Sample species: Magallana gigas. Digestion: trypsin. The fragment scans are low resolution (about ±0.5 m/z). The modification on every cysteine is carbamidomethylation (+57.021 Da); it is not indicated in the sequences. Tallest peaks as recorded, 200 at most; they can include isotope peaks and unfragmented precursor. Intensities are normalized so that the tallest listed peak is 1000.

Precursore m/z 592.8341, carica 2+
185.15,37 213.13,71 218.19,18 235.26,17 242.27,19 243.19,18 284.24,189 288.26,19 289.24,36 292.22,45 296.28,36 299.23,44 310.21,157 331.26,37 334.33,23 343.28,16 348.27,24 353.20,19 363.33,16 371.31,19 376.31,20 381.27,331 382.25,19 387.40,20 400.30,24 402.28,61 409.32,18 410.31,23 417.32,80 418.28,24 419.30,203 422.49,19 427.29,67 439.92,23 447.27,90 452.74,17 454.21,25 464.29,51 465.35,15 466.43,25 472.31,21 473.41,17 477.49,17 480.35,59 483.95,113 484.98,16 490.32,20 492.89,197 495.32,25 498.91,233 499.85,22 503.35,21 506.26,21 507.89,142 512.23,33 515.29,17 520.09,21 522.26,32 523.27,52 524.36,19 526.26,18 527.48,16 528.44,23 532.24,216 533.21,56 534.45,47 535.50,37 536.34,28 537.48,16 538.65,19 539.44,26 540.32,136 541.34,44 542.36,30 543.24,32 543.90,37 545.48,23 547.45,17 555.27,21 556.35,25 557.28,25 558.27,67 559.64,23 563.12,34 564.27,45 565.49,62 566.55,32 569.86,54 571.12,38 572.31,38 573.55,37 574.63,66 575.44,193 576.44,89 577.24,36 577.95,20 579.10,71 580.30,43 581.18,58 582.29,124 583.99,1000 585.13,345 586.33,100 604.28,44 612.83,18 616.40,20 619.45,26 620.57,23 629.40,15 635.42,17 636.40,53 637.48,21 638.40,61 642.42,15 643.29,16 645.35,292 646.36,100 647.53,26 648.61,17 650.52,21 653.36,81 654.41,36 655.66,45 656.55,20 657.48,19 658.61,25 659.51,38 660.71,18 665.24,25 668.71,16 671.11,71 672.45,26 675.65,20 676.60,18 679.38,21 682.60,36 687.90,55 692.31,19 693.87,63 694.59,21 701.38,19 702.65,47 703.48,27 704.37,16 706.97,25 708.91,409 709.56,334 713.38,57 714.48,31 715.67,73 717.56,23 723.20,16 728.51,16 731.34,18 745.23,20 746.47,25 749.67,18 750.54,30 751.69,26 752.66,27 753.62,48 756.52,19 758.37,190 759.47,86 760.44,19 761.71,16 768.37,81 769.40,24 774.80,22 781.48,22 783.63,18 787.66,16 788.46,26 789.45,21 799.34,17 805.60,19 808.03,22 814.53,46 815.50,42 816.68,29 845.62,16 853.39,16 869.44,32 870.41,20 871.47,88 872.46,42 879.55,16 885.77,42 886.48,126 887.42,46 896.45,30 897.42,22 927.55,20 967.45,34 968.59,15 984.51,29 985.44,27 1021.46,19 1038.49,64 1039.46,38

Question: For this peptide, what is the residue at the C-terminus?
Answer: K, that is, lysine.

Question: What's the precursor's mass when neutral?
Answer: The expression (m/z − 1.00728) × 2 evaluates to 1183.654 Da.

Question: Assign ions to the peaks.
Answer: {"583.99": "parent-H2O^2", "645.35": "y6", "498.91": "y9-H2O^2", "532.24": "y5", "758.37": "y7", "507.89": "y9^2", "540.32": "b5", "886.48": "y8", "646.36": "y6 13C", "759.47": "y7 13C", "768.37": "b7", "653.36": "b6", "417.32": "y4", "427.29": "b4", "1038.49": "b10", "533.21": "y5 13C", "636.40": "b6-NH3", "523.27": "b5-NH3", "887.42": "y8 13C", "541.34": "b5 13C", "299.23": "b3", "1039.46": "b10 13C", "289.24": "y3", "654.41": "b6 13C", "967.45": "b9", "522.26": "b5-H2O", "896.45": "b8", "769.40": "b7 13C", "418.28": "y4 13C", "897.42": "b8 13C", "637.48": "b6-NH3 13C", "524.36": "b5-NH3 13C", "968.59": "b9 13C"}

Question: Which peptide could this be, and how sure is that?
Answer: LGQQLLDQAAK, probability 99%

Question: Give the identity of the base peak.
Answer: m/z 583.99, ion parent-H2O^2, the whole peptide after loss of water.

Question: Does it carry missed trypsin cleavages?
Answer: Missed cleavages: none.

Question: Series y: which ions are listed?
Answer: y3, y4, y5, y6, y7, y8 and y9.